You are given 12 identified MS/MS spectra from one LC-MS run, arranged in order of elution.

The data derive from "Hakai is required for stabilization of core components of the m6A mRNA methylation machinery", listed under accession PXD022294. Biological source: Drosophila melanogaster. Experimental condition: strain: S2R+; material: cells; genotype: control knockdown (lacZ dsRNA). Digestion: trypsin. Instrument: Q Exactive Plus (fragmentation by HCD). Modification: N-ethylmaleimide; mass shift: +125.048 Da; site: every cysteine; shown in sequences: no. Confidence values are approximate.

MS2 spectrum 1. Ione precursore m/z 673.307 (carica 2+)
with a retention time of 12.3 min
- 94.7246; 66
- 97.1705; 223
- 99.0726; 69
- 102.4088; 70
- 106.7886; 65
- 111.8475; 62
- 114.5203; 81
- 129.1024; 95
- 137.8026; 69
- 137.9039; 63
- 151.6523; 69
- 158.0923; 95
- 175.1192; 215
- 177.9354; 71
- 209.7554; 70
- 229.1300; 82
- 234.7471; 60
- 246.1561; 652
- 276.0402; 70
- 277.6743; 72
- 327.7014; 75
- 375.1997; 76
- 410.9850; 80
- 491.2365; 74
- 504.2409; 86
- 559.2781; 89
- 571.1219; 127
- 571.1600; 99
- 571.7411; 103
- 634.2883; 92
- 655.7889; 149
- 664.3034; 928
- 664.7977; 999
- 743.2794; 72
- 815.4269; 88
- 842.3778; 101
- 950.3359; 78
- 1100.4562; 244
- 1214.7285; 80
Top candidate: QNNAREEEEAR
Certainty: 0.90
Close rivals: none close
Peak annotations: 158.0923 -> y1-NH3, 175.1192 -> y1, 229.1300 -> y2-NH3, 246.1561 -> y2, 375.1997 -> y3, 504.2409 -> y4, 664.3034 -> prec-H2O^2, 664.7977 -> prec-NH3^2, 842.3778 -> b7, 1100.4562 -> b9

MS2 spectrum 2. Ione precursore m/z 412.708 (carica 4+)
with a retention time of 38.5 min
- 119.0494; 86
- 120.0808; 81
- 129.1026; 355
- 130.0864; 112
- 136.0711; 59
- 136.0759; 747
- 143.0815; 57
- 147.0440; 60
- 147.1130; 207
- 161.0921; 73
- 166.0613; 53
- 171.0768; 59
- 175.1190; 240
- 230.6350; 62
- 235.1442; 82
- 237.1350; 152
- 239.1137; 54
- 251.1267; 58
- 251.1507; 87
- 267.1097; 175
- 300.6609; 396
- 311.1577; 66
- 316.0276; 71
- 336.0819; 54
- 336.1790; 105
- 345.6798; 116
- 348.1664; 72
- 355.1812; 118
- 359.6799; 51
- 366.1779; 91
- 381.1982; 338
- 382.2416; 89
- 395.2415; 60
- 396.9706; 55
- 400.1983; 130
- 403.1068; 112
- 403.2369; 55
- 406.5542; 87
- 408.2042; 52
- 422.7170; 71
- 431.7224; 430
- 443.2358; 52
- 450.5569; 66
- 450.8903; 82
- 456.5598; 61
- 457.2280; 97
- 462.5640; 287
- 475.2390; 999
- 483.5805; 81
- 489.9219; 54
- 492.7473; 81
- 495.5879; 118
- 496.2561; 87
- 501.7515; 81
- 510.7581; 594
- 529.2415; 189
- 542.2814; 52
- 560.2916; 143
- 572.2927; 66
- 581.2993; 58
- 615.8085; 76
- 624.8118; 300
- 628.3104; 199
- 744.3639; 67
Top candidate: YVHEVASTATERER
Certainty: 0.99
Close rivals: none close
Peak annotations: 136.0759 -> Y immonium, 175.1190 -> y1, 230.6350 -> y3^2, 235.1442 -> a2, 237.1350 -> int(VH), 239.1137 -> int(HE-CO), 267.1097 -> int(HE), 345.6798 -> y5^2, 348.1664 -> int(VHE-H2O), 366.1779 -> int(VHE), 381.1982 -> y6^2, 400.1983 -> b3, 408.2042 -> prec-H2O^4, 422.7170 -> y7-H2O^2, 431.7224 -> y7^2, 443.2358 -> y3-NH3, 462.5640 -> y12^3, 475.2390 -> y8^2, 495.5879 -> y13^3, 501.7515 -> y9-H2O^2, 510.7581 -> y9^2, 529.2415 -> b4, 560.2916 -> y10^2, 615.8085 -> y11-H2O^2, 624.8118 -> y11^2, 628.3104 -> b5, 744.3639 -> y6-NH3

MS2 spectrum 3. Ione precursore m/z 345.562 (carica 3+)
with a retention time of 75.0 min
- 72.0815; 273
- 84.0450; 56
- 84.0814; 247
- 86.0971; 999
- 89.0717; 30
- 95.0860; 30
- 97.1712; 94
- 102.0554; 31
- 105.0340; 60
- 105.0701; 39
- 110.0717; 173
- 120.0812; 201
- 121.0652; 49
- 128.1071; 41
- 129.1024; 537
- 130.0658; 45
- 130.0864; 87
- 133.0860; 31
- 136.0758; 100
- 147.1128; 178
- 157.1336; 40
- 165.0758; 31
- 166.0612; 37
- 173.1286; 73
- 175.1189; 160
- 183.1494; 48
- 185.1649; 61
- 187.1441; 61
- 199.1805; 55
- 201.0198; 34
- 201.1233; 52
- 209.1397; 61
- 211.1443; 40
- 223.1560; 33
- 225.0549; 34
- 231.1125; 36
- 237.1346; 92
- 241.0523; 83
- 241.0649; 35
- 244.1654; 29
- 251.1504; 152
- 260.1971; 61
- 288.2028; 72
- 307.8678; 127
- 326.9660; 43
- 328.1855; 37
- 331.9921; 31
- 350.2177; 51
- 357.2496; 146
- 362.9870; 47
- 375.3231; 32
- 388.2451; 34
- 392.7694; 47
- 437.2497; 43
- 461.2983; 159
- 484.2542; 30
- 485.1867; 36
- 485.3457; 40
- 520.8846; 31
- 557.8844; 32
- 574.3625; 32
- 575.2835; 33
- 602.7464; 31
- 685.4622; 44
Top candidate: IHVSIKPLK
Certainty: 0.99
Close rivals: none close
Peak annotations: 72.0815 -> V immonium, 84.0814 -> K-NH3 immonium, 86.0971 -> L/I immonium, 110.0717 -> H immonium, 129.1024 -> y1-H2O, 130.0864 -> y1-NH3, 147.1128 -> y1, 173.1286 -> int(SI-CO), 183.1494 -> int(PL-CO), 201.1233 -> int(SI), 209.1397 -> int(HV-CO), 211.1443 -> int(PL), 223.1560 -> a2, 237.1346 -> int(HV), 251.1504 -> b2, 260.1971 -> y2, 307.8678 -> y8^3, 350.2177 -> b3, 357.2496 -> y3, 388.2451 -> b7^2, 392.7694 -> y7^2, 437.2497 -> b4, 461.2983 -> y8^2, 485.3457 -> y4, 685.4622 -> y6

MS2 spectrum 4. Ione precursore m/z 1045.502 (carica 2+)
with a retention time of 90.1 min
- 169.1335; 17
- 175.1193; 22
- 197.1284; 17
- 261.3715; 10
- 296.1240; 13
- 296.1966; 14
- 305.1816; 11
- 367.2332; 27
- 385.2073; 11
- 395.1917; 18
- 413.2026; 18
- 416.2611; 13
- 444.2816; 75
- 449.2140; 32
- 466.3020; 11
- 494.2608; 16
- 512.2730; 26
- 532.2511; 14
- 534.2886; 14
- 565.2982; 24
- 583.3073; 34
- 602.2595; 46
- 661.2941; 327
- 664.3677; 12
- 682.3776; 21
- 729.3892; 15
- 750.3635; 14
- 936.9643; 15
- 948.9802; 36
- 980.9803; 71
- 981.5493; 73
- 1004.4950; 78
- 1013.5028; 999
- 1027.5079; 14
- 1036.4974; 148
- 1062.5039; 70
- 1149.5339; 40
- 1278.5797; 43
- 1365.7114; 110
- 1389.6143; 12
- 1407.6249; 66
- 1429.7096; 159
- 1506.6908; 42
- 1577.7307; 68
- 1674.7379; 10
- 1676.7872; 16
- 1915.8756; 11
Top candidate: EYRPDGPALQSM[Oxidation]PSEQIR
Certainty: 0.90
Close rivals: none close
Peak annotations: 175.1193 -> y1, 416.2611 -> y3, 449.2140 -> b3, 532.2511 -> int(YRPD), 661.2941 -> b5, 729.3892 -> y6, 948.9802 -> y17-CH4SO^2, 980.9803 -> y17^2, 1013.5028 -> prec-CH4SO^2, 1036.4974 -> prec-H2O^2, 1365.7114 -> y13-CH4SO, 1429.7096 -> y13, 1674.7379 -> b15, 1915.8756 -> b17
Probable co-eluting peptide: ESPVVAVEESPSQSETQSAK (2+), giving 305.1816 -> y3, 413.2026 -> b4, 512.2730 -> b5, 534.2886 -> y5, 583.3073 -> b6, 682.3776 -> b7, 750.3635 -> y7, 1062.5039 -> y10, 1149.5339 -> y11, 1278.5797 -> y12, 1407.6249 -> y13, 1506.6908 -> y14, 1577.7307 -> y15, 1676.7872 -> y16

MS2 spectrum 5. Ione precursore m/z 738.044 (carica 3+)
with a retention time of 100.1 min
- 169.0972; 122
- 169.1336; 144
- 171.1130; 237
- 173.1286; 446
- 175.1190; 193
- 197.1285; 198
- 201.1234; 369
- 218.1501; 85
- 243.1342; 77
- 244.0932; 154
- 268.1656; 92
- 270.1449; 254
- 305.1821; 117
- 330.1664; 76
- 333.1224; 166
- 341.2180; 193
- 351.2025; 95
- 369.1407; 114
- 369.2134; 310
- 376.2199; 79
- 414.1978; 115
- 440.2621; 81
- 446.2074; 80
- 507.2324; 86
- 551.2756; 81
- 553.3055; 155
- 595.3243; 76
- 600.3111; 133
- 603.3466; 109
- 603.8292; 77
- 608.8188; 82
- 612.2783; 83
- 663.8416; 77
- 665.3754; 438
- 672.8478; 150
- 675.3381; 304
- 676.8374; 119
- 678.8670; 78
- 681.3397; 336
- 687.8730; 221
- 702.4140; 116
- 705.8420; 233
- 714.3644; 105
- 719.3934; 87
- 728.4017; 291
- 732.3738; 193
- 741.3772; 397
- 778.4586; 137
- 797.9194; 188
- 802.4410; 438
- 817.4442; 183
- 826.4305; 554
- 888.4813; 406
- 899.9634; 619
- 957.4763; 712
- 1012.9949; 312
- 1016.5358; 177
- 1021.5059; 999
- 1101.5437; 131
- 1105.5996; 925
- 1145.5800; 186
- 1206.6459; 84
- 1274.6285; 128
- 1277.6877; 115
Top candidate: AVQDFGLHQREEPSTSALAR
Certainty: 0.99
Close rivals: none close
Peak annotations: 171.1130 -> b2, 175.1190 -> y1, 414.1978 -> b4, 608.8188 -> y11^2, 663.8416 -> y12-H2O^2, 672.8478 -> y12^2, 681.3397 -> y18^3, 705.8420 -> b12^2, 714.3644 -> y19^3, 732.3738 -> prec-NH3^3, 741.3772 -> y13^2, 797.9194 -> y14^2, 802.4410 -> y8, 826.4305 -> y15^2, 899.9634 -> y16^2, 957.4763 -> y17^2, 1012.9949 -> y18-NH3^2, 1021.5059 -> y18^2

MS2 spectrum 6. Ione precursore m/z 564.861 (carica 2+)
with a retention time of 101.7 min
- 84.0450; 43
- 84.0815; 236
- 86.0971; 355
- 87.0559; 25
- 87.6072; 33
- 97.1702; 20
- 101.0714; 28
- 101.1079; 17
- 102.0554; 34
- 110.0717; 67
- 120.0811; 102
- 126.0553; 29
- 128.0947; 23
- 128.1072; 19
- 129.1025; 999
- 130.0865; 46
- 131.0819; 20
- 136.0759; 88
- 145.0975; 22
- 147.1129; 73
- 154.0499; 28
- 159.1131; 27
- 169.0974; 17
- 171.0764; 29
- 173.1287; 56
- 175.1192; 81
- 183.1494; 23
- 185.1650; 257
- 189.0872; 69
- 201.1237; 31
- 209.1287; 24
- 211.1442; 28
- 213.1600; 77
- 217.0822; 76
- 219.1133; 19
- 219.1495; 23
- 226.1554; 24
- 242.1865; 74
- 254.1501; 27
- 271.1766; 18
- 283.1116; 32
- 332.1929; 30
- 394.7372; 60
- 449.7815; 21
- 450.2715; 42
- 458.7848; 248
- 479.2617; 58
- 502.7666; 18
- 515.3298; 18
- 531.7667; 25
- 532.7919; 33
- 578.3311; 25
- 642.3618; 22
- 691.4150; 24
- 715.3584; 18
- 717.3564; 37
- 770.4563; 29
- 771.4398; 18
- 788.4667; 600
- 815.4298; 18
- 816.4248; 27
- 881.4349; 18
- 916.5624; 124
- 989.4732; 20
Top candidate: VIKPLVFNAK
Certainty: 0.99
Close rivals: none close
Peak annotations: 84.0815 -> K-NH3 immonium, 86.0971 -> L/I immonium, 87.0559 -> N immonium, 101.1079 -> K immonium, 120.0811 -> F immonium, 129.1025 -> y1-H2O, 130.0865 -> y1-NH3, 147.1129 -> y1, 183.1494 -> int(PL-CO), 185.1650 -> a2, 201.1237 -> y2-NH3, 211.1442 -> int(PL), 213.1600 -> b2, 226.1554 -> int(KP), 242.1865 -> int(IK), 332.1929 -> y3, 394.7372 -> y7^2, 450.2715 -> y8-NH3^2, 458.7848 -> y8^2, 479.2617 -> y4, 515.3298 -> y9^2, 578.3311 -> y5, 642.3618 -> int(PLVFNA), 691.4150 -> y6, 771.4398 -> y7-NH3, 788.4667 -> y7, 916.5624 -> y8

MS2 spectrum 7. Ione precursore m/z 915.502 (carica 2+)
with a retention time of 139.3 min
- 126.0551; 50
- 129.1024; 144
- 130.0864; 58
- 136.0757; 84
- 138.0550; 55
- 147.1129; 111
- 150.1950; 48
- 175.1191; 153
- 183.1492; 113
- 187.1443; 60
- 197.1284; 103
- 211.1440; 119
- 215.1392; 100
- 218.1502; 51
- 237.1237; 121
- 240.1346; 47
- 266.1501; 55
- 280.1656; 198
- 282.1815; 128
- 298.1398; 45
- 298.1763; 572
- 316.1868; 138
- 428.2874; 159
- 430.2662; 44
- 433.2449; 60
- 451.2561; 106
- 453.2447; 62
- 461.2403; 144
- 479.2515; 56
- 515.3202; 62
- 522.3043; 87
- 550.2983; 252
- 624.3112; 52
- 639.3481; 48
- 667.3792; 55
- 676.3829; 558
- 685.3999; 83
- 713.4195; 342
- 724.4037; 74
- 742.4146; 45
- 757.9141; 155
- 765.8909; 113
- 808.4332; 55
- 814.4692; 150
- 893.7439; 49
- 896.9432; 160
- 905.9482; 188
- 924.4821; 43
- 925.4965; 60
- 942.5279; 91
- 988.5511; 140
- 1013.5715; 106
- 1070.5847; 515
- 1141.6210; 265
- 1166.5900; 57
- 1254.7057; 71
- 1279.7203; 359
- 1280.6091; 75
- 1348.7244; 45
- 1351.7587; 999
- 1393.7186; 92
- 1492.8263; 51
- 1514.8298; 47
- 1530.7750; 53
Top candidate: LTTYPLAGAQTPTSPLAK
Certainty: 0.99
Close rivals: none close
Peak annotations: 129.1024 -> y1-H2O, 130.0864 -> y1-NH3, 136.0757 -> Y immonium, 147.1129 -> y1, 183.1492 -> int(PL-CO), 187.1443 -> a2, 197.1284 -> b2-H2O, 211.1440 -> int(PL), 215.1392 -> b2, 218.1502 -> y2, 282.1815 -> int(PLA), 298.1763 -> b3-H2O, 316.1868 -> b3, 428.2874 -> y4, 451.2561 -> a4, 461.2403 -> b4-H2O, 479.2515 -> b4, 515.3202 -> y5, 667.3792 -> y14-H2O^2, 676.3829 -> y14^2, 713.4195 -> y7, 742.4146 -> b7-H2O, 757.9141 -> y15^2, 808.4332 -> y16^2, 814.4692 -> y8, 925.4965 -> y9-NH3, 942.5279 -> y9, 1013.5715 -> y10, 1070.5847 -> y11, 1141.6210 -> y12, 1254.7057 -> y13, 1351.7587 -> y14, 1514.8298 -> y15

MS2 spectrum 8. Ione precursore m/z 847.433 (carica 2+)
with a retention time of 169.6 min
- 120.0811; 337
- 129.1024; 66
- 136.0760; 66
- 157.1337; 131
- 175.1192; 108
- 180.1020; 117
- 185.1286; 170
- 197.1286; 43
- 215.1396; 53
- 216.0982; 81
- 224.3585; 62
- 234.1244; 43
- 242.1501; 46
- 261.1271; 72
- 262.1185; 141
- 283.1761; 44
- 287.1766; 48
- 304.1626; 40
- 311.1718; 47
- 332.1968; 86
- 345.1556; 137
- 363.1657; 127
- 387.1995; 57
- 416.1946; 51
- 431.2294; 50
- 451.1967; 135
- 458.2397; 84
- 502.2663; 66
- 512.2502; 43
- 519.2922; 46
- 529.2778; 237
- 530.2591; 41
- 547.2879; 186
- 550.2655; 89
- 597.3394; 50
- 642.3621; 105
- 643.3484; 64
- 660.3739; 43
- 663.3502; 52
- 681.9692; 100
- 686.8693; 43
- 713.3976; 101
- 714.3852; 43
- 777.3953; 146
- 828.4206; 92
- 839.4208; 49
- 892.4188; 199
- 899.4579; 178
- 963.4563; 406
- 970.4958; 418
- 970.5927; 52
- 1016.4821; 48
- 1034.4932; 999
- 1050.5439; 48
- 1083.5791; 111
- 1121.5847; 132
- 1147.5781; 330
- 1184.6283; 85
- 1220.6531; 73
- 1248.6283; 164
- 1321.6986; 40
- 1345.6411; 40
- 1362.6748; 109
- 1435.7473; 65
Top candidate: ALFNTIAADNLVM[Oxidation]ER
Certainty: 0.99
Close rivals: none close
Peak annotations: 120.0811 -> F immonium, 157.1337 -> a2, 175.1192 -> y1, 185.1286 -> b2, 197.1286 -> int(TI-H2O), 215.1396 -> int(TI), 216.0982 -> int(NT), 234.1244 -> int(FN-CO), 262.1185 -> int(FN), 304.1626 -> y2, 332.1968 -> b3, 345.1556 -> int(FNT-H2O), 363.1657 -> int(FNT), 387.1995 -> y3-CH4SO, 451.1967 -> y3, 519.2922 -> a5, 529.2778 -> b5-H2O, 530.2591 -> b5-NH3, 547.2879 -> b5, 550.2655 -> y4, 642.3621 -> b6-H2O, 643.3484 -> b6-NH3, 660.3739 -> b6, 663.3502 -> y5, 713.3976 -> b7-H2O, 714.3852 -> b7-NH3, 777.3953 -> y6, 828.4206 -> y7-CH4SO, 892.4188 -> y7, 899.4579 -> b9-H2O, 963.4563 -> y8, 970.4958 -> y9-CH4SO, 1016.4821 -> y9-H2O, 1034.4932 -> y9, 1083.5791 -> y10-CH4SO, 1147.5781 -> y10, 1184.6283 -> y11-CH4SO, 1248.6283 -> y11, 1345.6411 -> y12-NH3, 1362.6748 -> y12

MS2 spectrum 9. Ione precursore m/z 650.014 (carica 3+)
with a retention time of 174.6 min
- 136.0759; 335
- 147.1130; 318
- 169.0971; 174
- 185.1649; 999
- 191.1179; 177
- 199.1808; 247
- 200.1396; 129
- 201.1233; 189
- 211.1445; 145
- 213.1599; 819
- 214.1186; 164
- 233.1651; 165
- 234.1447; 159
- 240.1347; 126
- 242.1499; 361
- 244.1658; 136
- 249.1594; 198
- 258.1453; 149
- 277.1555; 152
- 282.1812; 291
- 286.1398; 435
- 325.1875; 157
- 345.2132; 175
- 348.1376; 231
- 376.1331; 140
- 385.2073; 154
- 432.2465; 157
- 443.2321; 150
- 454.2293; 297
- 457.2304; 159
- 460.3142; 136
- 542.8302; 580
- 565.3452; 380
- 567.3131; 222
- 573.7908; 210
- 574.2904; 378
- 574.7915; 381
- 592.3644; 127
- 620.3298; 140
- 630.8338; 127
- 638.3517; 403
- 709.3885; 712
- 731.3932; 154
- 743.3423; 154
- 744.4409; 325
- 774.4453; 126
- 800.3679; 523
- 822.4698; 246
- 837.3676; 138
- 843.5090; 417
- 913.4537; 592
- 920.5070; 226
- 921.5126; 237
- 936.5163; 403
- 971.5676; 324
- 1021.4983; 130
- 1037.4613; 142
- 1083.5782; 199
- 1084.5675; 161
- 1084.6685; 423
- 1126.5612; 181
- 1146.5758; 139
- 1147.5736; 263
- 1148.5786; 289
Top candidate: NYHASGIGLVNLAALGYSK
Certainty: 0.99
Close rivals: none close
Peak annotations: 136.0759 -> Y immonium, 147.1130 -> y1, 234.1447 -> y2, 240.1347 -> int(SGI-H2O), 242.1499 -> int(ALG), 258.1453 -> int(SGI), 454.2293 -> y4, 457.2304 -> b9^2, 567.3131 -> y5, 620.3298 -> b12^2, 638.3517 -> y6, 709.3885 -> y7, 743.3423 -> b7, 800.3679 -> b8, 822.4698 -> y8, 913.4537 -> b9, 936.5163 -> y9, 1126.5612 -> b11

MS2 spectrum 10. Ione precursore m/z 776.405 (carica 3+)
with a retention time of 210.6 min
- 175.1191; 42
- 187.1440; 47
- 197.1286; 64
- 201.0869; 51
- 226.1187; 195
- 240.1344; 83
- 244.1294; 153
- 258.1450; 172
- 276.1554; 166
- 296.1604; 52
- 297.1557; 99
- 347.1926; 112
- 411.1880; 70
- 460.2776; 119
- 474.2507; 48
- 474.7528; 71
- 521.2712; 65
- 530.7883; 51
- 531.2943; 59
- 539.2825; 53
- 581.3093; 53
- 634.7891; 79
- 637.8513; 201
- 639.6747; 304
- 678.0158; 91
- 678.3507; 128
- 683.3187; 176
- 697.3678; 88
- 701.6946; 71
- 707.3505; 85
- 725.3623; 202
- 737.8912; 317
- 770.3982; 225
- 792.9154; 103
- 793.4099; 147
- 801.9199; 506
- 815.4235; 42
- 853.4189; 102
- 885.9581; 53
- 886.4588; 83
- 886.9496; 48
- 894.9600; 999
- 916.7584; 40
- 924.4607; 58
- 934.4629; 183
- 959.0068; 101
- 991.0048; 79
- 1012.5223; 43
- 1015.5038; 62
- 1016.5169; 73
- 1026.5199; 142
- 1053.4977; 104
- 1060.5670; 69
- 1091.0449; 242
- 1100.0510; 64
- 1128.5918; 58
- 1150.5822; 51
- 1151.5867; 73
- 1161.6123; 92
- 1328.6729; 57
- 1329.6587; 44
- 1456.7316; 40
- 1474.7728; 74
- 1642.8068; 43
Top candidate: [Gln->pyro-Glu]-QLADKWQAELTSVREELAEK
Certainty: 0.99
Close rivals: none close
Peak annotations: 197.1286 -> a2, 201.0869 -> int(AE), 244.1294 -> int(DK), 258.1450 -> y2-H2O, 276.1554 -> y2, 296.1604 -> b3, 347.1926 -> y3, 411.1880 -> b4, 460.2776 -> y4, 521.2712 -> b5-H2O, 530.7883 -> y9^2, 531.2943 -> y9^2+i, 539.2825 -> b5, 581.3093 -> y10^2, 637.8513 -> y11^2, 678.0158 -> y17^3, 678.3507 -> y17^3+i, 697.3678 -> a6, 701.6946 -> y18^3, 707.3505 -> b6-H2O, 725.3623 -> b6, 737.8912 -> y13^2, 770.3982 -> prec-H2O^3, 792.9154 -> y14-H2O^2, 793.4099 -> y14-NH3^2, 801.9199 -> y14^2, 853.4189 -> b7, 885.9581 -> y15-H2O^2, 886.4588 -> y15-H2O^2+i, 894.9600 -> y15^2, 924.4607 -> b8, 934.4629 -> b16^2, 959.0068 -> y16^2, 991.0048 -> b17^2, 1016.5169 -> y17^2, 1026.5199 -> b18^2, 1053.4977 -> b9, 1060.5670 -> y9, 1091.0449 -> b19^2, 1161.6123 -> y10, 1474.7728 -> y13

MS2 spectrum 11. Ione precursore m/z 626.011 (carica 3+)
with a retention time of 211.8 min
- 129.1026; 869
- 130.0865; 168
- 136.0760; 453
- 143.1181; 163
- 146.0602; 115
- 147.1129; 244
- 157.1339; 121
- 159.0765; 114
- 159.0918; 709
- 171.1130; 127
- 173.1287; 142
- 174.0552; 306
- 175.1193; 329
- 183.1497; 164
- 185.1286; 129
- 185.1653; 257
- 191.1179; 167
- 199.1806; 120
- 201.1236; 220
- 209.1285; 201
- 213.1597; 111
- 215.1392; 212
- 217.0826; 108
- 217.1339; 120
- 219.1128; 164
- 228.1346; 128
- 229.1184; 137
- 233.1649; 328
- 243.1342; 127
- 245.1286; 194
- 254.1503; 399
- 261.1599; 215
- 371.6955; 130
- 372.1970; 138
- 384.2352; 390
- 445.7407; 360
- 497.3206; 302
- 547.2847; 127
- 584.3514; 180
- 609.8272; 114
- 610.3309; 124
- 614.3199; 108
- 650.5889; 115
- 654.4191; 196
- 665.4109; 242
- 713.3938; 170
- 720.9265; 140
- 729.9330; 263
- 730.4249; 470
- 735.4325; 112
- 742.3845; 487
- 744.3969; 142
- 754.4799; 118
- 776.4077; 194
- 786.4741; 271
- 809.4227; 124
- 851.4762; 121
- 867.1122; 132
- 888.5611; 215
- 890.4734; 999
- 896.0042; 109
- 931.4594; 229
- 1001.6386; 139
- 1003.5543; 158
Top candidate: FAWQGVALLPFVDEKR
Certainty: 0.90
Close rivals: none close
Peak annotations: 159.0918 -> W immonium, 175.1193 -> y1, 191.1179 -> a2, 219.1128 -> b2, 228.1346 -> int(GVA), 445.7407 -> y7^2, 547.2847 -> y4, 890.4734 -> y7, 1003.5543 -> y8

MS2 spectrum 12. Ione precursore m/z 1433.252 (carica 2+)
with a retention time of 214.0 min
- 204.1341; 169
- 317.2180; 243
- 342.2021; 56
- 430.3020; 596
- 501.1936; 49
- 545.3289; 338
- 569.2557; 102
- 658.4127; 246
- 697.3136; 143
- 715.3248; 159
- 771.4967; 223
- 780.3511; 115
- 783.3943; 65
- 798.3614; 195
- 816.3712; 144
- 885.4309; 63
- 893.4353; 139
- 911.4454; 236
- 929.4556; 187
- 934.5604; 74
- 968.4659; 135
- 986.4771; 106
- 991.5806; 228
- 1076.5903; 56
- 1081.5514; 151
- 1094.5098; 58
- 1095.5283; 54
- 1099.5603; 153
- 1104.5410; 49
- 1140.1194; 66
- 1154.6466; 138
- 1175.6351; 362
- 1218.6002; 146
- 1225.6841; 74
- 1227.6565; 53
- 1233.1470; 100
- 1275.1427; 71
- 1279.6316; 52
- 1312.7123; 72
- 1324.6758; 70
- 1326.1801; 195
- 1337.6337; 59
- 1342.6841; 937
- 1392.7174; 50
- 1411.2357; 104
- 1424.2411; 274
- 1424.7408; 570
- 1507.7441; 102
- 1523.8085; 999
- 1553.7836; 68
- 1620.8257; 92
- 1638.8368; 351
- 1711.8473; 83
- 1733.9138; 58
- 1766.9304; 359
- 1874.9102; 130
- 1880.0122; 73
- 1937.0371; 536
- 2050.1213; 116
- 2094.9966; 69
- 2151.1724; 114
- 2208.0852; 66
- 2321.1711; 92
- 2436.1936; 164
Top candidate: TIGEDAQTIGIKDPNSAYGYLLDLLGK
Certainty: 0.99
Close rivals: none close
Peak annotations: 204.1341 -> y2, 317.2180 -> y3, 342.2021 -> int(LLD), 430.3020 -> y4, 545.3289 -> y5, 569.2557 -> b6-H2O, 658.4127 -> y6, 697.3136 -> b7-H2O, 715.3248 -> b7, 771.4967 -> y7, 798.3614 -> b8-H2O, 816.3712 -> b8, 911.4454 -> b9-H2O, 929.4556 -> b9, 934.5604 -> y8, 968.4659 -> b10-H2O, 986.4771 -> b10, 991.5806 -> y9, 1081.5514 -> b11-H2O, 1095.5283 -> b21-H2O^2, 1099.5603 -> b11, 1104.5410 -> b21^2, 1140.1194 -> y21^2, 1154.6466 -> y10, 1175.6351 -> y22^2, 1218.6002 -> b23^2, 1225.6841 -> y11, 1227.6565 -> b12, 1233.1470 -> y23^2, 1275.1427 -> b24^2, 1312.7123 -> y12, 1324.6758 -> b13-H2O, 1326.1801 -> y25^2, 1342.6841 -> b13, 1424.2411 -> prec-H2O^2, 1424.7408 -> prec-NH3^2, 1523.8085 -> y14, 1553.7836 -> b15, 1620.8257 -> y15-H2O, 1638.8368 -> y15, 1711.8473 -> b17, 1766.9304 -> y16, 1874.9102 -> b18, 1880.0122 -> y17, 1937.0371 -> y18, 2050.1213 -> y19, 2094.9966 -> b20, 2151.1724 -> y20, 2208.0852 -> b21, 2321.1711 -> b22, 2436.1936 -> b23